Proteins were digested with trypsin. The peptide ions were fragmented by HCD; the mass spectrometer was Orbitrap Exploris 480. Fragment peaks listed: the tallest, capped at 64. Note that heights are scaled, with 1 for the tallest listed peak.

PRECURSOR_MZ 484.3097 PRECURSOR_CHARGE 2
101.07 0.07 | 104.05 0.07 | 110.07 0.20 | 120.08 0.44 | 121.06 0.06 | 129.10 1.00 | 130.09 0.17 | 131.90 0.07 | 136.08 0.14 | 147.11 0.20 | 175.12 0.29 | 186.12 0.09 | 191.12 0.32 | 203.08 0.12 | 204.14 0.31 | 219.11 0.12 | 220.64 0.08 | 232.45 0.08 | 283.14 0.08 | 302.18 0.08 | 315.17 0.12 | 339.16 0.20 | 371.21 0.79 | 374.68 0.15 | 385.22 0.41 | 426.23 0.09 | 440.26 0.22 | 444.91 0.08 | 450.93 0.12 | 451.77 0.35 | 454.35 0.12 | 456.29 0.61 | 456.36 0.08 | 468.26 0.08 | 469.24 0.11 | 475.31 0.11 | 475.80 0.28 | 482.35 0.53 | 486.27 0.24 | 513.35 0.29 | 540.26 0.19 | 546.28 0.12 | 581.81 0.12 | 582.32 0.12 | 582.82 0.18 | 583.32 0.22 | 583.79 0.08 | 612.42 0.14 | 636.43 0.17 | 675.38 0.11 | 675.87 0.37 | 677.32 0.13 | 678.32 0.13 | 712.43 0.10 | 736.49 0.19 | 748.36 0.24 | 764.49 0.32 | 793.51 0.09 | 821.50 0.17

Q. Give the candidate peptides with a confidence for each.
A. VRLLPGQGK, 99%

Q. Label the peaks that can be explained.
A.
* 129.10 = y1-H2O
* 371.21 = y4-H2O
* 482.35 = b4
* 764.49 = b7
* 204.14 = y2
* 475.80 = prec-NH3++
* 486.27 = y5
* 147.11 = y1
* 736.49 = a7
* 130.09 = y1-NH3
* 636.43 = b6
* 821.50 = b8
* 315.17 = y3-NH3
* 454.35 = a4
* 475.31 = prec-H2O++
* 469.24 = y5-NH3
* 712.43 = y7
* 793.51 = a8
* 186.12 = y2-H2O
* 283.14 = int(PGQ)
* 101.07 = Imm-Q

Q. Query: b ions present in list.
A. b4, b6, b7 and b8.

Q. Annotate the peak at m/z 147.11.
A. You are looking at y1 at m/z 147.11, which corresponds to the last residue (K), charge 1+.

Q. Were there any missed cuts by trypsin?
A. No cut occurred after R2, so the count is 1.